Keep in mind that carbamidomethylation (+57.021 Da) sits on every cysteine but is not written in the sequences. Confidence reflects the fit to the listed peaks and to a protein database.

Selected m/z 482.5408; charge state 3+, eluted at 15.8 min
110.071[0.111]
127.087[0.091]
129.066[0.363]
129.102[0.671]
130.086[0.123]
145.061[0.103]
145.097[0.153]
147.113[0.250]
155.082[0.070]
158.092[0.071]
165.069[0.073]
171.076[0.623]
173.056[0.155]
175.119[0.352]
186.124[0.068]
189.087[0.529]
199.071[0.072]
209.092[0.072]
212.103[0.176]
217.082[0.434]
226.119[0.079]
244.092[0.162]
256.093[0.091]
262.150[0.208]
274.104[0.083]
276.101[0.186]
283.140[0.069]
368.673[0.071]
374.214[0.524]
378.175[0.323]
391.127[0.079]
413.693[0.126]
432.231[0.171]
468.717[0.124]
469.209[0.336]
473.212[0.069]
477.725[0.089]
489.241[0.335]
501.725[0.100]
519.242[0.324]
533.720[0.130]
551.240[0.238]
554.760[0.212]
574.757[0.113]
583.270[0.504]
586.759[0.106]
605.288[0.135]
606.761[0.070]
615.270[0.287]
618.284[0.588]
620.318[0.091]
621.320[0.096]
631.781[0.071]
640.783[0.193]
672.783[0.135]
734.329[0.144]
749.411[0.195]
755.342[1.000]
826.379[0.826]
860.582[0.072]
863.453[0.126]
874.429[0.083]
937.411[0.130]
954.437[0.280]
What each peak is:
110.071 immonium H
129.066 int GA
145.061 int DG-CO
158.092 y1-NH3
173.056 int DG
175.119 y1
189.087 a2
199.071 b2-H2O
217.082 b2
244.092 int DGA
256.093 b3-H2O
274.104 b3
276.101 int M(+15.99)Q
374.214 y3
378.175 y6^2
391.127 int DGAM(+15.99)
413.693 y7^2
468.717 y8-H2O^2
469.209 y8-NH3^2
477.725 y8^2
489.241 y4
519.242 y9-CH4SO^2
551.240 y9^2
554.760 y10-CH4SO^2
583.270 y11-CH4SO^2
586.759 y10^2
606.761 y11-NH3^2
615.270 y11^2
618.284 y5
640.783 y12-CH4SO^2
672.783 y12^2
755.342 y6
826.379 y7
937.411 y8-NH3
954.437 y8
Proposed sequence: TDGAM(+15.99)QAHEDAQR (very high, 99%)
Modifications: oxidation on M5
Formula: C55H88N20O24S
Error: +0.3 ppm
Backbone bonds with an ion: 11 of 12
Protein match: Rootletin (CROCC, Q5TZA2)
Protein positions: 577-589
Protein's organism: Homo sapiens
Observed mass: 1444.601 Da

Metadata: The sample derives from Homo sapiens. The sample: clinical group: histologically normal; time: adult; material: CD8+ T cells; extract: SDS-PAGE gel protein fractionation; method: gel fractionation, LTQ Orbitrap Elite; fraction: 05. Protease used: trypsin. Tandem mass spectra were obtained by HCD.